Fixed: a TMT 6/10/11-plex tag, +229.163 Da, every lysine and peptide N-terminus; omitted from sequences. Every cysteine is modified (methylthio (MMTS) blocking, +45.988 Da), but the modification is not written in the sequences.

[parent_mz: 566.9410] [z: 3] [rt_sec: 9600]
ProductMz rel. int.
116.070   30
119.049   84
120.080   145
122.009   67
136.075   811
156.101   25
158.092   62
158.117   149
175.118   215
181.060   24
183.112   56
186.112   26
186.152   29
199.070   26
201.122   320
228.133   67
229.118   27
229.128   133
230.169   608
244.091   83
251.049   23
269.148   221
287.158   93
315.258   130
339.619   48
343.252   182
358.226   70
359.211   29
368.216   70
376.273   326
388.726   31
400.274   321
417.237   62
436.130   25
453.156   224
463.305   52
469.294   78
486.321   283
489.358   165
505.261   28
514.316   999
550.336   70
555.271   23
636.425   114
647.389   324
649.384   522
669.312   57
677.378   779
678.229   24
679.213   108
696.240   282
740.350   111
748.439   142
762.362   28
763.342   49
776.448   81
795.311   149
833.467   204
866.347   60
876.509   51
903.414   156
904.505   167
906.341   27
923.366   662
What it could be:
1. LGNYVGAVQDCER (99%)
PTMs: only the fixed ones
Chemical formula: C68[13C]4H116N19[15N]O23S2
Error: -3.3 ppm
Explained intensity: 67%
Backbone bonds with an ion: 10 of 12
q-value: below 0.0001
Ion assignments: 136.075 = immonium Y; 158.092 = y1-NH3; 175.118 = y1; 228.133 = int(VQ); 230.169 = tag ion; 244.091 = int(QD); 315.258 = a1; 339.619 = y5-H2O 2+; 343.252 = b1; 400.274 = b2; 436.130 = y3-NH3; 453.156 = y3; 486.321 = a3; 514.316 = b3; 649.384 = a4; 677.378 = b4; 678.229 = y5-H2O; 679.213 = y5-NH3; 696.240 = y5; 776.448 = b5; 795.311 = y6; 833.467 = b6; 866.347 = y7; 876.509 = a7; 904.505 = b7; 906.341 = y8-NH3; 923.366 = y8

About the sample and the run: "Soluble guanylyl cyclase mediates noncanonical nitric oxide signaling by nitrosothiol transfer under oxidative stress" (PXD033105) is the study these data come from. Species in the dataset: Mus musculus and Rattus norvegicus. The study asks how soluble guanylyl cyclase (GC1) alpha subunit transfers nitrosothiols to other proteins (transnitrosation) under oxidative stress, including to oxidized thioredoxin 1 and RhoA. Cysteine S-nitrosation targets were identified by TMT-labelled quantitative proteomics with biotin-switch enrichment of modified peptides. The proteins had been digested by trypsin. Data were collected on Q Exactive HF.